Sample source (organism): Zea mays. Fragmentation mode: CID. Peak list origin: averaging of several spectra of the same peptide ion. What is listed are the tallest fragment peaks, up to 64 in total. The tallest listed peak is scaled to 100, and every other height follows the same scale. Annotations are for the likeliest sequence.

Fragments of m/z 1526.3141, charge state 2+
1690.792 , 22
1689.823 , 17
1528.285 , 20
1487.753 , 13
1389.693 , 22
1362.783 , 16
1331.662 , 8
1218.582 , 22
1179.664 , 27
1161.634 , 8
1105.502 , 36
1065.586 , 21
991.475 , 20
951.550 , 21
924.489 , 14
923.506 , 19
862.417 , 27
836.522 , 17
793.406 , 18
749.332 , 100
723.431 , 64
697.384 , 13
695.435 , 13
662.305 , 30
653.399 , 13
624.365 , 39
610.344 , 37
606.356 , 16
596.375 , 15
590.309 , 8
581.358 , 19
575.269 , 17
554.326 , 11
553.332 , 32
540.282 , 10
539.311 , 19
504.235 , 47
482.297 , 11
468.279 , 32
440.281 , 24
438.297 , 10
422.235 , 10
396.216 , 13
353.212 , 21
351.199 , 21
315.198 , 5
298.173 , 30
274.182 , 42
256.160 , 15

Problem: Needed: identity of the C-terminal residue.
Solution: Arginine, symbol R.

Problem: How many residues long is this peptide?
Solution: The peptide is 30 residues long.

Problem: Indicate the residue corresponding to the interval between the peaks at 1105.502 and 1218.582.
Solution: The spacing comes out at 113.080. That corresponds to leucine or isoleucine (L/I), residue mass 113.084.

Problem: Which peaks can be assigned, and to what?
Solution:
- 274.18: y2 +VR
- 504.24: y4 +DD
- 575.27: y5 +A
- 662.31: y6 +S
- 749.33: y7 +S
- 862.42: y8 +I
- 1105.50: y10 +DQ
- 1218.58: y11 +L
- 1331.66: y12 +L
- 1487.75: y14 +VG
- 1689.82: y16 +SD
- 256.16: b3 +ALA
- 353.21: b4 +P
- 553.33: b6 +LS
- 624.37: b7 +A
- 723.43: b8 +V
- 836.52: b9 +L
- 951.55: b10 +D
- 1065.59: b11 +N
- 1362.78: b14 +LAL
- 1389.69: y27-H2O^2
- 606.36: b7-H2O
- 1161.63: b12-NH3
- 596.38: a7
- 695.44: a8
- 298.17: PLS internal
- 468.28: PLSAV internal
- 581.36: PLSAVL internal
- 554.33: b6+i

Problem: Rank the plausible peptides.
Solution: ALAPLSAVLDNLALSDVGLLDQISSADDVR (almost certain)